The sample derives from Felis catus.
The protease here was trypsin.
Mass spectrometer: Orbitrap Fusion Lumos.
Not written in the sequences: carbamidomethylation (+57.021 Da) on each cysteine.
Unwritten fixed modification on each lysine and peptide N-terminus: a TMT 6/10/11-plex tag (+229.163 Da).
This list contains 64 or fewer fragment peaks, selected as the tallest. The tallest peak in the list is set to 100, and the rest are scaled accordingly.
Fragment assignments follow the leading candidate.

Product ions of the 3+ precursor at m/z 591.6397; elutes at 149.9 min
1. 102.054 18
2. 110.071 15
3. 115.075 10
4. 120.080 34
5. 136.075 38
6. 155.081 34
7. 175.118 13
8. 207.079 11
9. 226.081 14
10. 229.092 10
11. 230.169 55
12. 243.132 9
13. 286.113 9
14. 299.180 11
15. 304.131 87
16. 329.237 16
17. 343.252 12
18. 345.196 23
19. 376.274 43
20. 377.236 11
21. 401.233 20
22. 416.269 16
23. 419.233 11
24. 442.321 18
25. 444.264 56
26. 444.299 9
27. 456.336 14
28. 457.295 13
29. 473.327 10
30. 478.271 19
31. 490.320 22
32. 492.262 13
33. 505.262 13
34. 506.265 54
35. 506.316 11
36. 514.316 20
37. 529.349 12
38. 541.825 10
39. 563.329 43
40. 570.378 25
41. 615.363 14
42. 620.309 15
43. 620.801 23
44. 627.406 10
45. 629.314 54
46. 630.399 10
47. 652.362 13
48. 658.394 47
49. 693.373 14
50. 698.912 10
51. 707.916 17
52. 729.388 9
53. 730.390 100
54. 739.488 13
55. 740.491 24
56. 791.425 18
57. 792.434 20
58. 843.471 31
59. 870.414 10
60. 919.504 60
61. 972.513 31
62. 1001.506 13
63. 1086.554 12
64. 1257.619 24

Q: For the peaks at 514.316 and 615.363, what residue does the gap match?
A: Spacing 101.047 -> threonine (T), residue mass 101.048.

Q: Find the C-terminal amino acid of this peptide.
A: The residue is methionine (M).

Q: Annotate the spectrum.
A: 207.079 y2 +GM, 304.131 y3 +P, 401.233 b2 +GN, 514.316 b3 +L, 615.363 b4 +T, 730.390 b5 +D, 843.471 b6 +L, 972.513 b7 +E, 1086.554 b8 +N, 1257.619 b10 +NG, 286.113 internal-NNG, 102.054 imm E, 230.169 tag ion

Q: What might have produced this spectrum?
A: GNLTDLENNGIVPGM - 99%

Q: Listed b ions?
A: b2, b3, b4, b5, b6, b7, b8 and b10.

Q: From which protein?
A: 4-hydroxyphenylpyruvate dioxygenase (HPD, A0ABI7Z1G3), residues 379 to 393.

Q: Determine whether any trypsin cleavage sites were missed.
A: None present.

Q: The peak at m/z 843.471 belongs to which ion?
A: The ion b6 accounts for m/z 843.471: the first 6 residues (GNLTDL), charge 1+.